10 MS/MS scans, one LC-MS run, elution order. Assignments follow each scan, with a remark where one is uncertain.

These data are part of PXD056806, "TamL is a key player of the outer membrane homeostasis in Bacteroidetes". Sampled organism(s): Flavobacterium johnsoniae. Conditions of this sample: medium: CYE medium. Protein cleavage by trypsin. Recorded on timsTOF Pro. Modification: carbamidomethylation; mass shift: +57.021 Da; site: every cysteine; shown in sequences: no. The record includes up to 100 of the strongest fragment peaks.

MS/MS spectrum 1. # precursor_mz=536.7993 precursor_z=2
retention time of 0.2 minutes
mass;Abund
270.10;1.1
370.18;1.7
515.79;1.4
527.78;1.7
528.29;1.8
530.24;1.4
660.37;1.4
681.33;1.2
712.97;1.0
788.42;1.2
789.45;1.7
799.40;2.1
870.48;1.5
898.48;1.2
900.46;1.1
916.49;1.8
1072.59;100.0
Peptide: RQQVGETVR
Match confidence: 90%
Theoretical neutral mass: 1071.5785 Da
Explained intensity: 91%
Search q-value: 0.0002
Protein: Phospho-N-acetylmuramoyl-pentapeptide-transferase (mraY, A5FIY0)
Position in protein: 52-60
Observed mass: 1071.584 Da
Order not fixed by the main ion series: V4-T7
Annotated peaks: 660.37 [y_6], 788.42 [y_7], 916.49 [y_8], 799.40 [b_7], 898.48 [b_8], 681.33 [b_6-NH3], 870.48 [a_8], 528.29 [parent-NH3++], 1072.59 [parent]

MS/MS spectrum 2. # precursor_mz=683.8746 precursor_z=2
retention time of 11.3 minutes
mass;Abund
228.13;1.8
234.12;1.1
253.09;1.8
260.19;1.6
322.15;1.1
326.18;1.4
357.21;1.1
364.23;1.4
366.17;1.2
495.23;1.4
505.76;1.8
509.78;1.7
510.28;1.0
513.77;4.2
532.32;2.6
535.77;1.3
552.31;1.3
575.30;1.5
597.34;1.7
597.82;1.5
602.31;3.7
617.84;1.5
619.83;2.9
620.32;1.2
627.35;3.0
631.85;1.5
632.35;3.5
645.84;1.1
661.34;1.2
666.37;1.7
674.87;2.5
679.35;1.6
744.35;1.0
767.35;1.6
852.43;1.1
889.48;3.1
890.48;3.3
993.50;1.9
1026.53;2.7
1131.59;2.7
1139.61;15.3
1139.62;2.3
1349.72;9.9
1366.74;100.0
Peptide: NIIHDNKASNLK
Match confidence: 90%
Theoretical neutral mass: 1365.7365 Da
Explained intensity: 65%
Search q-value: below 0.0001
Protein: Small ribosomal subunit protein bS20 (rpsT, A5FA35)
Position in protein: 62-73
Observed mass: 1365.735 Da
Order not fixed by the main ion series: N1-I2, D5-S9, L11-K12
Annotated peaks: 260.19 [y_2], 889.48 [y_8], 1026.53 [y_9], 513.77 [y_9++], 1139.62 [y_10], 228.13 [b_2], 993.50 [b_9], 357.21 [y_3-NH3], 617.84 [y_11-H2O++], 575.30 [b_5-H2O], 602.31 [b_11-NH3++], 674.87 [parent-H2O++], 1366.74 [parent], 890.48 [y_8 isotope]

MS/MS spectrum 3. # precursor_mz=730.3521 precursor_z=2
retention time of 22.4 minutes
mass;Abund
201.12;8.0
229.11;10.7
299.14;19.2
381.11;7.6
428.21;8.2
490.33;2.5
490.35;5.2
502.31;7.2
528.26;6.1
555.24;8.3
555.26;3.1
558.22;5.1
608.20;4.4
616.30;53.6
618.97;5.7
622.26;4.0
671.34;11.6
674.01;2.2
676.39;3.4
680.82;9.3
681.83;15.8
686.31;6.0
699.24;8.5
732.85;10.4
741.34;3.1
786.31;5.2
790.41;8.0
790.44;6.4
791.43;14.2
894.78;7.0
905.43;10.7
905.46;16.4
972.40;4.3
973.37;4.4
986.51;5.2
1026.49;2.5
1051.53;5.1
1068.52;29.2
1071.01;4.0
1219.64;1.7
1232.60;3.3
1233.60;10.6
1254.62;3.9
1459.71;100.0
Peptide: VEYYDDEGKTLK
Match confidence: 90%
Theoretical neutral mass: 1458.6878 Da
Explained intensity: 30%
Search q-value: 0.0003
Observed mass: 1458.690 Da
Order not fixed by the main ion series: D6-K12
Annotated peaks: 790.44 [y_7], 905.46 [y_8], 1068.52 [y_9], 616.30 [y_10++], 680.82 [y_11++], 229.11 [b_2], 555.24 [b_4], 201.12 [a_2]

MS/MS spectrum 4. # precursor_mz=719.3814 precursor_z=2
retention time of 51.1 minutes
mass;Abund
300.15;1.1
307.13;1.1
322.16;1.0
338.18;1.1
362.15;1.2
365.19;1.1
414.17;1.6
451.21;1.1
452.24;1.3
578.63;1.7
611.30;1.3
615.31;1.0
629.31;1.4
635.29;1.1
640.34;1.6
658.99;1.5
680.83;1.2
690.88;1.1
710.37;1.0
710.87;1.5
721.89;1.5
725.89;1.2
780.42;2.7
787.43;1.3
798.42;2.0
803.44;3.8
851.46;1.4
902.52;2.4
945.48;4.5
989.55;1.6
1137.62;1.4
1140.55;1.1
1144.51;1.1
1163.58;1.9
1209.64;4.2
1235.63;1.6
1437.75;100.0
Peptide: VEALRNDFFAAGK
Match confidence: 90%
Theoretical neutral mass: 1436.7412 Da
Explained intensity: 74%
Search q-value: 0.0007
Protein: Chromosome segregation protein (SAMN05444388_105335, A0A1M5PDV7)
Position in protein: 371-383
Observed mass: 1436.748 Da
Order not fixed by the main ion series: V1-E2, L4-D7, F9-A10, A11-K13
Annotated peaks: 640.34 [y_6], 1209.64 [y_11], 300.15 [b_3], 798.42 [b_7], 945.48 [b_8], 1163.58 [b_10], 710.37 [parent-H2O++], 710.87 [parent-NH3++], 1437.75 [parent]

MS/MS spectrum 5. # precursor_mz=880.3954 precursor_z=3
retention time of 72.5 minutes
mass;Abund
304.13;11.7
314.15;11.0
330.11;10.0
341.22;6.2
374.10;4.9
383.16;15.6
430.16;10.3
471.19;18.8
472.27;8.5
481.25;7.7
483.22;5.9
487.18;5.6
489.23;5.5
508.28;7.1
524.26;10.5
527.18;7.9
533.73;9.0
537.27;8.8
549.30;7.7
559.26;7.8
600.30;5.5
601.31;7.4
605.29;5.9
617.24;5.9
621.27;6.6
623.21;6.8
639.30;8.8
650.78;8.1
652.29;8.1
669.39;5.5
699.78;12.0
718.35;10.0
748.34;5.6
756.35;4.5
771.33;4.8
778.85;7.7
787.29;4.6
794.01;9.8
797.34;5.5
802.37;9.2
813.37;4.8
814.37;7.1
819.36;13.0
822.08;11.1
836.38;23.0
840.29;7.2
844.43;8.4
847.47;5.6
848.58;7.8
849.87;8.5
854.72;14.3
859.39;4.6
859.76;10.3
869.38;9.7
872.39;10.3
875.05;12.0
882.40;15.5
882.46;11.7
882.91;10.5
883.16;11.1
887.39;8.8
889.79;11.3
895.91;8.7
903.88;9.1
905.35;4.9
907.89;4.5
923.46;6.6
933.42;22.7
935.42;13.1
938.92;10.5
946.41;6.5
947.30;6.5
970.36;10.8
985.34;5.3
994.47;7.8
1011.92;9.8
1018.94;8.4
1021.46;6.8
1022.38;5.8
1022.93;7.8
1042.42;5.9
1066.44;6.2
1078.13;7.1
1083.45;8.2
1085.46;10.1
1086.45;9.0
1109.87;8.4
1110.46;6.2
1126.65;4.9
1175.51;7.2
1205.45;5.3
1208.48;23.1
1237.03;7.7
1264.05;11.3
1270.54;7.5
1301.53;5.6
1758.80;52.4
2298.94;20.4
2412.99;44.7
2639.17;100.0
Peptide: ILNEM[Oxidation]MTYADTMYINTNEHYR
Match confidence: 50%
Other candidates: ILNEMM[Oxidation]TYADTMYINTNEHYR, 45%
The site of the modification is ambiguous.
Protein: Xaa-Pro aminopeptidase (SAMN05444388_109128, A0A1M5S5B0)
Position in protein: 120-140
Observed mass: 2638.164 Da
Annotated peaks for the leading candidate: 819.36 [y_6], 933.42 [y_7], 605.29 [y_9++], 778.85 [y_12++], 814.37 [y_13++], 895.91 [y_14++], 946.41 [y_15++], 1011.92 [y_16++], 1085.46 [y_17++], 2298.94 [y_18], 2412.99 [y_19], 341.22 [b_3], 748.34 [b_6], 887.39 [y_14-NH3++], 1066.44 [b_9-NH3], 2639.17 [parent]

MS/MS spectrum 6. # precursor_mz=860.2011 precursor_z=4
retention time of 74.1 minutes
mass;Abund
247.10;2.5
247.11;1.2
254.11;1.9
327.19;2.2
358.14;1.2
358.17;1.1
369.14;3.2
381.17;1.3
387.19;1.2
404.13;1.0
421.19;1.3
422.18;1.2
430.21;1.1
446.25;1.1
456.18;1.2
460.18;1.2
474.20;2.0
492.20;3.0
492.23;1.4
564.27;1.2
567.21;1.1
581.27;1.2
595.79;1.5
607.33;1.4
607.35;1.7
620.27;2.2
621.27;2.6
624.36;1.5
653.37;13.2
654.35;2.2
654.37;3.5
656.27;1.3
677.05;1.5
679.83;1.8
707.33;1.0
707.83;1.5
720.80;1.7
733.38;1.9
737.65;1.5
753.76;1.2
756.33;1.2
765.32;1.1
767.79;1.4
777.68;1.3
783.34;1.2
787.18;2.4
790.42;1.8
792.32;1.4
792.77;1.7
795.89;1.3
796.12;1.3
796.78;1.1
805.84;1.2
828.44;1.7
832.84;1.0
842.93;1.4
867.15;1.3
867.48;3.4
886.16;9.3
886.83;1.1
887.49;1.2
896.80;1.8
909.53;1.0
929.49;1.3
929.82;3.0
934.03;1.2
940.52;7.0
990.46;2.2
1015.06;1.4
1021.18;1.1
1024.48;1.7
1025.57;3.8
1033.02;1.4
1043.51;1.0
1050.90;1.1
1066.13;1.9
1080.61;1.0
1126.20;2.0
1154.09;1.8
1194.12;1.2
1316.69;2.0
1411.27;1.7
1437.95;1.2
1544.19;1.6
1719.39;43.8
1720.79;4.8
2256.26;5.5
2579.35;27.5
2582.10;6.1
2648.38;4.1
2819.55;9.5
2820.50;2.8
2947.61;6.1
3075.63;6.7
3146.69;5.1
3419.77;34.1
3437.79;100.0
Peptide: EYAQQYGVDKPLLDSLNKEIVIMHPGPINR
Match confidence: 60%
Observed mass: 3436.775 Da
Annotated peaks: 653.37 [y_6], 327.19 [y_6++], 790.42 [y_7], 2256.26 [y_20], 1025.57 [y_27+++], 787.18 [y_28++++], 492.20 [b_4], 620.27 [b_5], 783.34 [b_6], 2648.38 [b_23], 1015.06 [y_18-NH3++], 474.20 [b_4-H2O], 765.32 [b_6-H2O], 1194.12 [b_21-NH3++], 1719.39 [parent++], 3437.79 [parent]

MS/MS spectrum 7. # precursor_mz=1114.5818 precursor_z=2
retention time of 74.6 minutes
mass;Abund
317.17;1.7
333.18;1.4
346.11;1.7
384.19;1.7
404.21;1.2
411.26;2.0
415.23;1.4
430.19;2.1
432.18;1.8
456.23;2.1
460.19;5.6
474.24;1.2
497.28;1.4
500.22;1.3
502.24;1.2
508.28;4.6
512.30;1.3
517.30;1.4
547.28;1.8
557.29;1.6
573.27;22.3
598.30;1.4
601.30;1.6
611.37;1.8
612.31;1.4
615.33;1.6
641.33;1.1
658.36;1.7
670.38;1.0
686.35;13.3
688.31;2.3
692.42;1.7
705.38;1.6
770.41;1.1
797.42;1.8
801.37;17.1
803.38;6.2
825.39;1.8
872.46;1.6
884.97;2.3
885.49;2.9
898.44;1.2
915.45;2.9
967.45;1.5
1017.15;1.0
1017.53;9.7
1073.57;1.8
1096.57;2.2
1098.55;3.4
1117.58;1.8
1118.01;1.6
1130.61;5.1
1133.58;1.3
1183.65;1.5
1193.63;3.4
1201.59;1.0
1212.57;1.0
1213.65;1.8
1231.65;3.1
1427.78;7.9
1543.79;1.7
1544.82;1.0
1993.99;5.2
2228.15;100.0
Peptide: AEAGMIIDPVTLPTNSTIADAK
Match confidence: 99%
Theoretical neutral mass: 2227.1406 Da
Explained intensity: 74%
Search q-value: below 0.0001
Protein: Inosine-5'-monophosphate dehydrogenase (guaB, A0A1M7C5P0)
Position in protein: 93-114
Observed mass: 2227.149 Da
Order not fixed by the main ion series: A1-M5, P13-N15, S16-T17, D20-K22
Annotated peaks: 333.18 [y_3], 404.21 [y_4], 517.30 [y_5], 705.38 [y_7], 1017.53 [y_10], 1130.61 [y_11], 1231.65 [y_12], 1427.78 [y_14], 884.97 [y_17++], 460.19 [b_5], 573.27 [b_6], 686.35 [b_7], 801.37 [b_8], 898.44 [b_9], 1098.55 [b_11], 557.29 [y_11-NH3++], 1213.65 [y_12-H2O], 1193.63 [b_12-H2O], 1993.99 [b_20-NH3], 658.36 [a_7], 2228.15 [parent], 411.26 [int(PVTL)], 415.23 [int(GMII)]

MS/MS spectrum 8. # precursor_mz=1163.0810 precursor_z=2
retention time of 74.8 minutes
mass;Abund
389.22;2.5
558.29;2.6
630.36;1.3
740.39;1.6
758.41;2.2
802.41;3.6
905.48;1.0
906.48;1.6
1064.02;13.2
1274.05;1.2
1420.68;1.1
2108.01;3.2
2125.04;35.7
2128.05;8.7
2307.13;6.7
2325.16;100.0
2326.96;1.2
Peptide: VTPPYSLFNNINYGDLQNQK
Match confidence: 90%
Theoretical neutral mass: 2324.1437 Da
Explained intensity: 83%
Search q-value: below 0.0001
Protein: Beta-barrel assembly machine subunit BamA (SAMN05444388_101222, A0A1M5G2H4)
Position in protein: 645-664
Observed mass: 2324.147 Da
Order not fixed by the main ion series: V1-T2, P3-Y5, S6-L7, N9-Y13, G14-D15, L16-Q17, N18-K20
Annotated peaks: 389.22 [y_3], 630.36 [y_5], 802.41 [y_7], 1420.68 [y_12], 2125.04 [y_18], 558.29 [b_5], 758.41 [b_7], 905.48 [b_8], 2108.01 [y_18-NH3], 740.39 [b_7-H2O], 2325.16 [parent]

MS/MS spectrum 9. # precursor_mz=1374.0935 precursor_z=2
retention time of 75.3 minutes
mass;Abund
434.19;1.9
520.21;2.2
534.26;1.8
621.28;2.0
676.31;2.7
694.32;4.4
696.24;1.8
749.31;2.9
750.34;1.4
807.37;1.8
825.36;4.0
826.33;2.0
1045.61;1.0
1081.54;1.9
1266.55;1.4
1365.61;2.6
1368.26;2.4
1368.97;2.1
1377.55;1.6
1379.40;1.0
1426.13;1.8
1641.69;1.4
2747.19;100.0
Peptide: GYQTIMMPGQYTYFDMAQSETER
Match confidence: 60%
Observed mass: 2746.172 Da
Annotated peaks: 534.26 [y_4], 621.28 [y_5], 694.32 [b_6], 825.36 [b_7], 676.31 [b_6-H2O], 807.37 [b_7-H2O], 1365.61 [parent-NH3++], 2747.19 [parent]

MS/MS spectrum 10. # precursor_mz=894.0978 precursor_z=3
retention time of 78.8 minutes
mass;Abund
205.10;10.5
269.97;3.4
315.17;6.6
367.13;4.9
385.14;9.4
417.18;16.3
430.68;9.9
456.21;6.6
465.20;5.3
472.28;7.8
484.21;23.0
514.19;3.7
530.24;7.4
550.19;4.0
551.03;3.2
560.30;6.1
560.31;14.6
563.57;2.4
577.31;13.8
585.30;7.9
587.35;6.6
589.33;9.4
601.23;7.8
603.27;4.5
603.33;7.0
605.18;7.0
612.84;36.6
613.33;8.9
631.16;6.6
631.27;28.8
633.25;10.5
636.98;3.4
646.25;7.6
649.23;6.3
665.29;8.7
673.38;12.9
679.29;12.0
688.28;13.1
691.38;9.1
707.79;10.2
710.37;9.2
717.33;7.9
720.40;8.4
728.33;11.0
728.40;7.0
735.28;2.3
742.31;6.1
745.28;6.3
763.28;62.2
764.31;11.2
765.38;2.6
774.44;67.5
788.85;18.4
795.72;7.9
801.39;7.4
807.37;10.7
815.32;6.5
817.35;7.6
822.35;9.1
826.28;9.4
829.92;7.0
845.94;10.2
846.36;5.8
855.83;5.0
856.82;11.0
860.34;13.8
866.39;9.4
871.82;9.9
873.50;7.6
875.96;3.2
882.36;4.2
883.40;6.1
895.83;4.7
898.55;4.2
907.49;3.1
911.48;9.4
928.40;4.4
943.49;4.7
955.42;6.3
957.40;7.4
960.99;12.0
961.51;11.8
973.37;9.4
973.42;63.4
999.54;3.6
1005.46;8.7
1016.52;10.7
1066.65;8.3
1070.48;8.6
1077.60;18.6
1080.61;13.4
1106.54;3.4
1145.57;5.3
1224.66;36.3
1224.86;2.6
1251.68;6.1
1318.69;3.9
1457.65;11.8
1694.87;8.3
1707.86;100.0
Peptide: LSQCCNPIPGDDVFGFVTINEGIK
Match confidence: 90%
Theoretical neutral mass: 2679.2673 Da
Explained intensity: 45%
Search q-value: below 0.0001
Observed mass: 2679.272 Da
Order not fixed by the main ion series: L1-C5, G10-V13, G15-F16, N20-K24
Annotated peaks: 560.31 [y_5], 673.38 [y_6], 774.44 [y_7], 873.50 [y_8], 1077.60 [y_10], 1224.66 [y_11], 612.84 [y_11++], 1707.86 [y_16], 1016.52 [y_19++], 649.23 [b_5], 763.28 [b_6], 860.34 [b_7], 973.42 [b_8], 1070.48 [b_9], 745.28 [b_6-H2O], 955.42 [b_8-H2O], 205.10 [int(FG)], 385.14 [int(PGDD)], 484.21 [int(PGDDV)]